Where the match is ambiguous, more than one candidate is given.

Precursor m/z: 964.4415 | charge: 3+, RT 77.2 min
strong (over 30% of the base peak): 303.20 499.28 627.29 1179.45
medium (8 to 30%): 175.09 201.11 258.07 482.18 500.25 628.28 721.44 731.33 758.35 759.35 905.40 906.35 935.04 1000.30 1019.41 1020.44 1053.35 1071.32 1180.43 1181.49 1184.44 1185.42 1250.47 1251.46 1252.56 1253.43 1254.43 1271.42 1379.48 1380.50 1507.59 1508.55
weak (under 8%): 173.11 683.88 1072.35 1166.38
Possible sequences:
1. AGGAESGPEEDALSLGAEAC[Carbamidomethyl]NFMQPVGAR | confident
Formula: C119H187N35O45S2
Bond coverage: 16 of 28
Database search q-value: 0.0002
Source protein: Synaptopodin 2-like protein (SYNPO2L, Q9H987)
Protein positions: 665-693
Taxon: Homo sapiens
Annotated peaks: {"y1": 175.09, "y3": 303.20, "y5-17": 482.18, "y5": 499.28, "y5 M+1": 500.25, "y6": 627.29, "y6 M+1": 628.28, "b15-18^2+": 683.88, "b16^2+": 721.44, "y7": 758.35, "y7 M+1": 759.35, "y8": 905.40, "y8 M+1": 906.35, "b11": 1000.30, "y9": 1019.41, "y9 M+1": 1020.44, "b12-18": 1053.35, "b12": 1071.32, "b12 M+1": 1072.35, "b13-18": 1166.38, "y10": 1179.45, "y10 M+1": 1180.43, "b13": 1184.44, "b13 M+1": 1185.42, "y11": 1250.47, "y11 M+1": 1251.46, "y24^2+ or b14-18": 1253.43, "b14": 1271.42, "y12": 1379.48, "y12 M+1": 1380.50, "y14": 1507.59, "y14 M+1": 1508.55}

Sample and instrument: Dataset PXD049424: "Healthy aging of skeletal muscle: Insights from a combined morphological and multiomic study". Species sampled: Homo sapiens. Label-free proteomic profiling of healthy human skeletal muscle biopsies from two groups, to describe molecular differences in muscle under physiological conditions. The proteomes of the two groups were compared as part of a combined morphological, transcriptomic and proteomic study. Sample details: material: skeletal muscle biopsy; clinical group: healthy (no neuromuscular disorder); extract: whole tissue protein lysate, tryptic digest. Digestion protease: trypsin. Fragmentation by HCD; spectra measured on Orbitrap Fusion Lumos. Fragments were measured at unit resolution, so match them within 0.5 m/z.